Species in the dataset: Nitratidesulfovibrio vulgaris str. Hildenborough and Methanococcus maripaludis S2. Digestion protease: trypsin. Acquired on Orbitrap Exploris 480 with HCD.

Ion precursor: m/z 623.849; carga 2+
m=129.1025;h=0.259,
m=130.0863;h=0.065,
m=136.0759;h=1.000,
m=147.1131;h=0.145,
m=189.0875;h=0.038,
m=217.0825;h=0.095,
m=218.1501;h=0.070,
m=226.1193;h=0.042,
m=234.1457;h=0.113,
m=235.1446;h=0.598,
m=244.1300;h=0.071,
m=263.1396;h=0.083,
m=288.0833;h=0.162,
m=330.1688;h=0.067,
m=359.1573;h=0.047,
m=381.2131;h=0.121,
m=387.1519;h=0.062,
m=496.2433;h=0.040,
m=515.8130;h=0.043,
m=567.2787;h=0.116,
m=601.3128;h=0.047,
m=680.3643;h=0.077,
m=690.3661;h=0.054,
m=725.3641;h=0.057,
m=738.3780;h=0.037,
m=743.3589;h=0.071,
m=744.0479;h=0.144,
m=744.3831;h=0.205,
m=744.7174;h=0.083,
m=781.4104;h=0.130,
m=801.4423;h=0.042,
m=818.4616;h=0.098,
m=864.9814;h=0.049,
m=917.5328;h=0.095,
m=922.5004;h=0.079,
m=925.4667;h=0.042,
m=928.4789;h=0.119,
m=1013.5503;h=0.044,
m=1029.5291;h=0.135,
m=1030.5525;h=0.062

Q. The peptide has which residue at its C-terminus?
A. K, that is, lysine.

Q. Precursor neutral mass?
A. 1245.683 Da, i.e. (m/z − 1.00728) × 2.

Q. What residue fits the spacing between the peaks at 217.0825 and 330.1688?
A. The two peaks differ by 113.0863; this matches leucine or isoleucine (L/I), residue mass 113.0841.

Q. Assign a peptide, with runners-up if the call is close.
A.
- SEIVKDILDSK | very strong, 99%

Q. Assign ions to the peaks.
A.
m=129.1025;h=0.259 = y1-18,
m=130.0863;h=0.065 = y1-17,
m=136.0759;h=1.000 = n/a,
m=147.1131;h=0.145 = y1,
m=189.0875;h=0.038 = a2,
m=217.0825;h=0.095 = b2,
m=218.1501;h=0.070 = n/a,
m=226.1193;h=0.042 = n/a,
m=234.1457;h=0.113 = y2,
m=235.1446;h=0.598 = n/a,
m=244.1300;h=0.071 = n/a,
m=263.1396;h=0.083 = n/a,
m=288.0833;h=0.162 = n/a,
m=330.1688;h=0.067 = b3,
m=359.1573;h=0.047 = n/a,
m=381.2131;h=0.121 = n/a,
m=387.1519;h=0.062 = n/a,
m=496.2433;h=0.040 = n/a,
m=515.8130;h=0.043 = y9^2,
m=567.2787;h=0.116 = n/a,
m=601.3128;h=0.047 = n/a,
m=680.3643;h=0.077 = n/a,
m=690.3661;h=0.054 = y6,
m=725.3641;h=0.057 = n/a,
m=738.3780;h=0.037 = n/a,
m=743.3589;h=0.071 = n/a,
m=744.0479;h=0.144 = n/a,
m=744.3831;h=0.205 = n/a,
m=744.7174;h=0.083 = n/a,
m=781.4104;h=0.130 = n/a,
m=801.4423;h=0.042 = y7-17,
m=818.4616;h=0.098 = y7,
m=864.9814;h=0.049 = n/a,
m=917.5328;h=0.095 = y8,
m=922.5004;h=0.079 = n/a,
m=925.4667;h=0.042 = n/a,
m=928.4789;h=0.119 = n/a,
m=1013.5503;h=0.044 = b9,
m=1029.5291;h=0.135 = n/a,
m=1030.5525;h=0.062 = n/a
Probable co-eluting peptide: YVGDDVDKISKDKTFTIADYAK (4+, m/z 623.82): y2 218.1501, b2 263.1396, y3 381.2131, y4 496.2433, y5 567.2787, y6 680.3643, y7 781.4104, y8 928.4789, y9 1029.5291